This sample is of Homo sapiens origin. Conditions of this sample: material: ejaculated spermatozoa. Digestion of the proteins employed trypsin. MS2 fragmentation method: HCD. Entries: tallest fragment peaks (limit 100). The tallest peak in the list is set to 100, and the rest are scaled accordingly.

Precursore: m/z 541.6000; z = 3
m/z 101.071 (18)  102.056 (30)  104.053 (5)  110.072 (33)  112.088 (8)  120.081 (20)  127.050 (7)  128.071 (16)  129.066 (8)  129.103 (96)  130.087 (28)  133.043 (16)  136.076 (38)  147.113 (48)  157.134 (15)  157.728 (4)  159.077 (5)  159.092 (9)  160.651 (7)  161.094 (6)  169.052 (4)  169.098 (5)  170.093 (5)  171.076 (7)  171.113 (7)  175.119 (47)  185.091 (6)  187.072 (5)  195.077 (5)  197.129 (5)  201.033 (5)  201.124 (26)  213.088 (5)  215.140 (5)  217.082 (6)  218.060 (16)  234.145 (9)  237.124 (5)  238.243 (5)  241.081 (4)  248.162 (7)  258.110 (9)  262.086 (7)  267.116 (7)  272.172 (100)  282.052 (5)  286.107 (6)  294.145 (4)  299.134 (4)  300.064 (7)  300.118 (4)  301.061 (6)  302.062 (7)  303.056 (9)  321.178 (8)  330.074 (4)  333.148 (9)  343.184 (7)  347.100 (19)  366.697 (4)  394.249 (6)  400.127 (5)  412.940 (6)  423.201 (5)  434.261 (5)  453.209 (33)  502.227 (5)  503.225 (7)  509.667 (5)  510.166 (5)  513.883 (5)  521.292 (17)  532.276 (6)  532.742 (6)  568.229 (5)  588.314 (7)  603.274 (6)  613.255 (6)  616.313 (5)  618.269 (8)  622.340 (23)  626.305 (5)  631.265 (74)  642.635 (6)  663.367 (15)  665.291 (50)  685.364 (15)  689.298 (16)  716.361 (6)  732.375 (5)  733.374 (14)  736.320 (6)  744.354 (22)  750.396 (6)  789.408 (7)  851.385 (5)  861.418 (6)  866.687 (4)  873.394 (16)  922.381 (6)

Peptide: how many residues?
Number of residues: 14.

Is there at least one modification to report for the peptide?
None.

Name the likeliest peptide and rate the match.
ERSEEIEQTSLSSK - confident

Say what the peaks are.
- 147.113: y1
- 234.145: y2
- 321.178: y3
- 161.094: y3++
- 434.261: y4
- 521.292: y5
- 622.340: y6
- 750.396: y7
- 502.227: b4
- 631.265: b5
- 744.354: b6
- 873.394: b7
- 129.103: y1-H2O
- 130.087: y1-NH3
- 733.374: y7-NH3
- 366.697: y7-H2O++
- 861.418: y8-H2O
- 613.255: b5-H2O
- 102.056: a1
- 603.274: a5
- 716.361: a6
- 101.071: immonium Q
- 112.088: immonium R-NH3

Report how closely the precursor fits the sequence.
The theoretical m/z is 541.6004, which gives an error of -0.8 ppm.

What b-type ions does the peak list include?
b4, b5, b6 and b7.

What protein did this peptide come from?
Regulator of G-protein signaling 22 (RGS22, Q8NE09), residues 375 to 388.